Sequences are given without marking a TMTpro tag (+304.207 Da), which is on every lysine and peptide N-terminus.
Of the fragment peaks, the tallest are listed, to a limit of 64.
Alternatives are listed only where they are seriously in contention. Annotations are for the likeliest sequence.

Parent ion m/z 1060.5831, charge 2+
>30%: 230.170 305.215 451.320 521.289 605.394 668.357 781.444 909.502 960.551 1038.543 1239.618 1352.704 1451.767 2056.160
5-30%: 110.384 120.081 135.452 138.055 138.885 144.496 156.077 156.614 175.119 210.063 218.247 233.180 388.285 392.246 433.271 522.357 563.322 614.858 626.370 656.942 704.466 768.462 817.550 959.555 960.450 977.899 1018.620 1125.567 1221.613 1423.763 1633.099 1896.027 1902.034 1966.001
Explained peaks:
120.081  Imm-F
305.215  cleaved tag
392.246  b1
451.320  y1
521.289  b2
522.357  y2
605.394  y3-CH4SO
668.357  b3
704.466  y4-CH4SO
768.462  y4
781.444  b4
817.550  y5-CH4SO
909.502  b5
1018.620  y7-CH4SO
1038.543  b6
1125.567  b7
1221.613  b8-H2O
1239.618  b8
1352.704  b9
1451.767  b10
Candidate: SEFLQESNLVM[Oxidation]AK
Confidence in the match: 99%
Calculated monoisotopic mass: 2119.1480 Da; Precursor mass error: +1.7 ppm; Intensity explained: 59%; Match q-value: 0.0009; Protein's organism: Mus musculus; Precursor neutral mass: 2119.152 Da

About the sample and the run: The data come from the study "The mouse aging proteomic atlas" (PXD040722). The biological material was derived from Mus musculus. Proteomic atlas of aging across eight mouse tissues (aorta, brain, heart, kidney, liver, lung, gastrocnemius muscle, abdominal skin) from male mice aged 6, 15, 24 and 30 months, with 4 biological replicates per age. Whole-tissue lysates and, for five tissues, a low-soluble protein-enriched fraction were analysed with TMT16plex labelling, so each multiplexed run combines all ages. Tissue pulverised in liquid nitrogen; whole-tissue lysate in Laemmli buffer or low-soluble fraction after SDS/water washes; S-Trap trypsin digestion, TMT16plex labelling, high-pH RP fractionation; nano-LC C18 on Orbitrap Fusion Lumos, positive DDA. Recorded for this sample: strain: C57BL/6J; genotype: wild type; mixed in run: ages 6, 15, 24 and 30 months. Proteins were proteolysed with trypsin. The spectra were recorded on Orbitrap Fusion Lumos.